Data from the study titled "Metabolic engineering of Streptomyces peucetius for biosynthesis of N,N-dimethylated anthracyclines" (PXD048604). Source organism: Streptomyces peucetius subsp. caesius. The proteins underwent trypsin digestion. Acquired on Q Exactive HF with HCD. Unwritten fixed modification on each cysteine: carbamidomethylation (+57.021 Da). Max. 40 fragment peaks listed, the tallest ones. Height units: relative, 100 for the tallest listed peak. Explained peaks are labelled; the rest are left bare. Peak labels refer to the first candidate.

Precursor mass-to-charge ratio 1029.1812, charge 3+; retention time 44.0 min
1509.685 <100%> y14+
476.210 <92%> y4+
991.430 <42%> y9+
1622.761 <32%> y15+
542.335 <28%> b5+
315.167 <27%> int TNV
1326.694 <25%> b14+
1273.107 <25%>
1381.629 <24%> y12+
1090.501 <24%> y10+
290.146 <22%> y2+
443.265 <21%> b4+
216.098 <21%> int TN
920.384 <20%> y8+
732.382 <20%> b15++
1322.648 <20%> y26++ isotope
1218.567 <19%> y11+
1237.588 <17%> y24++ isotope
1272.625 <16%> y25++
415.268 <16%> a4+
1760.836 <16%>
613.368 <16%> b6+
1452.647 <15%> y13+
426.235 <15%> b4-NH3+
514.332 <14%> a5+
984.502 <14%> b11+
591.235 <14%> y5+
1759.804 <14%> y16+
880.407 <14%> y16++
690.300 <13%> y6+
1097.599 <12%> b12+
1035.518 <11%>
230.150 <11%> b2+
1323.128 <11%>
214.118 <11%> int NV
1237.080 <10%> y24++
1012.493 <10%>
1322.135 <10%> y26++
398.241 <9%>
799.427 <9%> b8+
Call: KTNVVAGEAGGITQHIGAYQVATEVN(deam)GEDR
Estimated probability: 0.99
Theoretical neutral mass: 3084.5112 Da | Precursor error: +3.4 ppm | Matched intensity: 90% | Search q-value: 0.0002 | Residues the ladder does not order: K1-T2, N3-V4, G7-E8, A9-G11, T13-Q14, T23-E24, G27-E28, D29-R30